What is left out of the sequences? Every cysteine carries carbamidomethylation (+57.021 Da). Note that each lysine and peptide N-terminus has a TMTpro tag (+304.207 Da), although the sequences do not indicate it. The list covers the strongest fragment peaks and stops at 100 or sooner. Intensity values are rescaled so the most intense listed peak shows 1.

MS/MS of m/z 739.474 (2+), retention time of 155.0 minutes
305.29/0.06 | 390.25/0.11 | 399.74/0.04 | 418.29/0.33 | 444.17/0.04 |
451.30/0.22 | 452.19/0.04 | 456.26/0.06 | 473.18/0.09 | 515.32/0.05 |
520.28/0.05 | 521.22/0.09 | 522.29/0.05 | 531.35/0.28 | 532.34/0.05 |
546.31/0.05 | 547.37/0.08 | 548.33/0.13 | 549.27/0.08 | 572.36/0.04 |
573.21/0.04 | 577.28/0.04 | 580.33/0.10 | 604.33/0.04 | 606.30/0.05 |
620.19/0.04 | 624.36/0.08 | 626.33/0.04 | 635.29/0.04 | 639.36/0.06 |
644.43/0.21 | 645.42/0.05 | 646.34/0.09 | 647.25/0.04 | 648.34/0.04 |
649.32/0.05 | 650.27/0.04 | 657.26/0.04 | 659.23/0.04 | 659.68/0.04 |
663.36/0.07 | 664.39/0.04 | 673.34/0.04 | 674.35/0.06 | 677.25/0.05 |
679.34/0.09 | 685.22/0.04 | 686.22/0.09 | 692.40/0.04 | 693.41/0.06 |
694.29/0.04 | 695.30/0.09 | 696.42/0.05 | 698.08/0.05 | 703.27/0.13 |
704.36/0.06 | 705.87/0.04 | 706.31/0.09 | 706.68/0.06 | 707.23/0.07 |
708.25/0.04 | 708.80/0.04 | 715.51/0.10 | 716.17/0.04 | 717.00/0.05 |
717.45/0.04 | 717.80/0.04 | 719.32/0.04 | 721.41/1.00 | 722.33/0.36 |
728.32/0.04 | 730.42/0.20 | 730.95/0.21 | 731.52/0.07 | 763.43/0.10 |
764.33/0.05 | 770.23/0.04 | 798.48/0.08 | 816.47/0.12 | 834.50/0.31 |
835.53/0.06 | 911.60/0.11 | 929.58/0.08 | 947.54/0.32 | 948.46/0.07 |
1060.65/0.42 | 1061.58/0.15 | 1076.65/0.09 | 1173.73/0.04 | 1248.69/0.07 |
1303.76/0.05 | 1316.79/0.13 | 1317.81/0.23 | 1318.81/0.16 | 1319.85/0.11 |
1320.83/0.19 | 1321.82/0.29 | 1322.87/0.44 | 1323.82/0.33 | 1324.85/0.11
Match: LLIATIFLNR
Chance of being right: 99%
Could also be: none in contention
Chemical formula: C64[13C]7H121N15[15N]2O16
Measured neutral mass: 1476.933 Da
Ion assignments: 390.25 -> a1, 418.29 -> b1, 531.35 -> b2, 549.27 -> y4, 626.33 -> b3-H2O, 644.43 -> b3, 715.51 -> b4, 730.42 -> prec-H2O^2, 763.43 -> y6, 764.33 -> y6 isotope, 798.48 -> b5-H2O, 816.47 -> b5 or y7-H2O, 834.50 -> y7, 835.53 -> y7 isotope, 911.60 -> b6-H2O, 947.54 -> y8, 948.46 -> y8 isotope, 1060.65 -> y9, 1061.58 -> y9 isotope, 1076.65 -> b7, 1303.76 -> b9

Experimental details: The sample was sourced from Homo sapiens. Sample details: strain: Ramos; material: cells; extract: streptavidin enrichment of probe-labelled proteins (protein-directed ABPP); method: TMT multiplex, MS3, Orbitrap; multiplexed conditions: DMSO or competitors FWG-1A, FWG-1B, FWG-2A, FWG-2B (50 µM, 3 h) followed by alkyne probes FWG-3A, FWG-3B, FWG-4A, FWG-4B (10 µM, 1 h); fraction: 06. Protease used: trypsin. Peptides were fragmented with CID. Fragment tolerance: 0.5 m/z.